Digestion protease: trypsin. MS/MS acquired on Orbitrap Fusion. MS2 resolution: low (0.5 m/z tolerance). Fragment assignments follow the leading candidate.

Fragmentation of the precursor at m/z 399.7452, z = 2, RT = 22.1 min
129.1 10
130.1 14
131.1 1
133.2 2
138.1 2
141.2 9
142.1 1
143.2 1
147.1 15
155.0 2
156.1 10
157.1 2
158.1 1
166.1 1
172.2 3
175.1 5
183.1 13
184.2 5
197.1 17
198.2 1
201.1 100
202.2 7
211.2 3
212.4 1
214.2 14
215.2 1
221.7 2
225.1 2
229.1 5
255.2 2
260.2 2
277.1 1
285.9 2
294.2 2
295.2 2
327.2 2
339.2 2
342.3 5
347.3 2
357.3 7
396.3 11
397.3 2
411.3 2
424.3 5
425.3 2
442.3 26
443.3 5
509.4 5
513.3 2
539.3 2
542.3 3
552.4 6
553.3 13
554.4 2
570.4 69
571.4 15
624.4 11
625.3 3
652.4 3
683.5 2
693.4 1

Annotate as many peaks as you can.
147.1: y1 +K, 260.2: y2 +I, 357.3: y3 +P, 570.4: y5 +GR, 342.3: y6++ +I, 229.1: b2 +DI, 442.3: b4 +GR, 539.3: b5 +P, 652.4: b6 +I, 129.1: y1-H2O, 130.1: y1-NH3, 339.2: y3-H2O, 552.4: y5-H2O, 553.3: y5-NH3, 211.2: b2-H2O, 424.3: b4-H2O, 201.1: a2, 624.4: a6, 443.3: b4 isotope, 554.4: y5-NH3 isotope, 571.4: y5 isotope

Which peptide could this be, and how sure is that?
DIGRPIK (prob. 0.99)

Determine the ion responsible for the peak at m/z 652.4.
What appears at m/z 652.4 is b6, namely the first 6 residues (DIGRPI), charge 1+.

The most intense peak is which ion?
The peak at m/z 201.1 comes from a2, that is, the first 2 residues (DI), charge 1+, minus CO.